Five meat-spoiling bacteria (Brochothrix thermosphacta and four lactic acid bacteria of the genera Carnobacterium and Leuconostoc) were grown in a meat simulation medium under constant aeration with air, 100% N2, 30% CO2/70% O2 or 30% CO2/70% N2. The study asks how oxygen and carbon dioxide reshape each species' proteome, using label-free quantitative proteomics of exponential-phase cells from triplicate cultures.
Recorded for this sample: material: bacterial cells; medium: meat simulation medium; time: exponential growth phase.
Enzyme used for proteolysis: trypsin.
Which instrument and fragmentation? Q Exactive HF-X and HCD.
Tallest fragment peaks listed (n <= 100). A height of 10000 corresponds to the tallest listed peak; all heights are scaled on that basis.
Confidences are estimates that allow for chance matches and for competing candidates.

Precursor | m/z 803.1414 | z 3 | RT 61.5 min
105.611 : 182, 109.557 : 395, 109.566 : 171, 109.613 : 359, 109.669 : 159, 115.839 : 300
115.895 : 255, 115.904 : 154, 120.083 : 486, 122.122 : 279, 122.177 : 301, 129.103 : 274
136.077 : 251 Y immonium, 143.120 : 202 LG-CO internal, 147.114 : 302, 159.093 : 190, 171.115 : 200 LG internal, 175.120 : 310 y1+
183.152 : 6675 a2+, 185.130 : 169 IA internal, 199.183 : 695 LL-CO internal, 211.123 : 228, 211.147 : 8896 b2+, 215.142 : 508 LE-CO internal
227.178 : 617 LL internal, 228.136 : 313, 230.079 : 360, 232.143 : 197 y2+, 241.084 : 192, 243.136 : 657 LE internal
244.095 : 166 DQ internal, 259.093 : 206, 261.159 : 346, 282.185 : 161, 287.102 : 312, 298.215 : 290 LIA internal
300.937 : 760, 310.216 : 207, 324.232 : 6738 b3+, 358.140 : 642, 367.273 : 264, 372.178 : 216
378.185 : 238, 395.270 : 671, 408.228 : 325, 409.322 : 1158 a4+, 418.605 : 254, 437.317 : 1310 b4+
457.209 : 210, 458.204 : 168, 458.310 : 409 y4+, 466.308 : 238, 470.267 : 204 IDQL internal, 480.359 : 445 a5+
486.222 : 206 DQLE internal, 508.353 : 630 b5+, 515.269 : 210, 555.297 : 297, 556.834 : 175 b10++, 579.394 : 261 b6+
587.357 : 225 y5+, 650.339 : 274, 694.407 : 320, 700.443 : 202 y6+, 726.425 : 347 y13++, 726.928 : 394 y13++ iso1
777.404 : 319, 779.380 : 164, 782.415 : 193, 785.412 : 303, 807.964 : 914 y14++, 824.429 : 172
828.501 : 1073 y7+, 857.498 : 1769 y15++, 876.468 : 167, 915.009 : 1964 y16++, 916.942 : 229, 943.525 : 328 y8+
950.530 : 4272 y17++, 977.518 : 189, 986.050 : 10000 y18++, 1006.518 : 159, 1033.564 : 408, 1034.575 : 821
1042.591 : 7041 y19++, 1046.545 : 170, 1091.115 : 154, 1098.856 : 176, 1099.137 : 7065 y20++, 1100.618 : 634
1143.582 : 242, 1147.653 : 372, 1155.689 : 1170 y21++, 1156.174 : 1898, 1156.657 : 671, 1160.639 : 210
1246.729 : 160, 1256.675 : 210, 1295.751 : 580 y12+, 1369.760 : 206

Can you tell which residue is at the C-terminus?
It is arginine (R).

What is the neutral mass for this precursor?
First m/z − 1.00728, then × 3: 2406.402 Da.

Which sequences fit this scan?
PLLIAADVYRPAAIDQLEILGR, high, 99%

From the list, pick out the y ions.
y1, y2, y4, y5, y6, y7, y8, y12, y13, y14, y15, y16, y17, y18, y19, y20 and y21.

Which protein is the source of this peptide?
Signal recognition particle protein (ffh, A0AB35FXU4, Leuconostoc gelidum), residues 133 to 154 (other genes whose proteins hold it: 1).

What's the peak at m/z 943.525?
Ion y8+ is the peak at m/z 943.525: the last 8 residues (DQLEILGR), charge 1+.

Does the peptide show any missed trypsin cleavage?
The peptide contains none.